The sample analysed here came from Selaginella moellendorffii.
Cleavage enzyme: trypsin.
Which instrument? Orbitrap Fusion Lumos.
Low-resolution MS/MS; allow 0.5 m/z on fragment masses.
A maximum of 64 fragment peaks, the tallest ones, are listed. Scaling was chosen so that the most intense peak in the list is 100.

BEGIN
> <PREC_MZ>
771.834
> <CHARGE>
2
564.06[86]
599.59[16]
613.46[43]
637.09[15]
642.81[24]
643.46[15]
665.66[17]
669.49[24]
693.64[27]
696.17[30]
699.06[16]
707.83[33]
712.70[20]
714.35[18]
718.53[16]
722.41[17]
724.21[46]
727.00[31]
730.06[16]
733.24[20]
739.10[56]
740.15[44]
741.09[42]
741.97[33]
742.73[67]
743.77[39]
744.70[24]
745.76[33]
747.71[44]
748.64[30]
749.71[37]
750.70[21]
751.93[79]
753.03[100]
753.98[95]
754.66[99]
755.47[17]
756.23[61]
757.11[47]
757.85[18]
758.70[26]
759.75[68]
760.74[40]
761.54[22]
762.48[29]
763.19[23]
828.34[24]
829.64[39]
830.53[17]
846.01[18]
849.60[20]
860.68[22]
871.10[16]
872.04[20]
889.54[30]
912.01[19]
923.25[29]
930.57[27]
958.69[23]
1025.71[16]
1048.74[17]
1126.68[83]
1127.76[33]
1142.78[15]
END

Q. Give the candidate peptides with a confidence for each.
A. EESAPAESEPDPER
Assignment confidence: secure
Also possible: none in contention

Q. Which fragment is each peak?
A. y5 (613.46), y6 +E (742.73), y7 +S (829.64), y8 +E (958.69), y10 +PA (1126.68), y10 2+ (564.06), y11 2+ +A (599.59), b7 (714.35), b9 +SE (930.57), b11 +PD (1142.78), p-H2O 2+ (763.19), y6 13C (743.77), y7 13C (830.53), y10 13C (1127.76)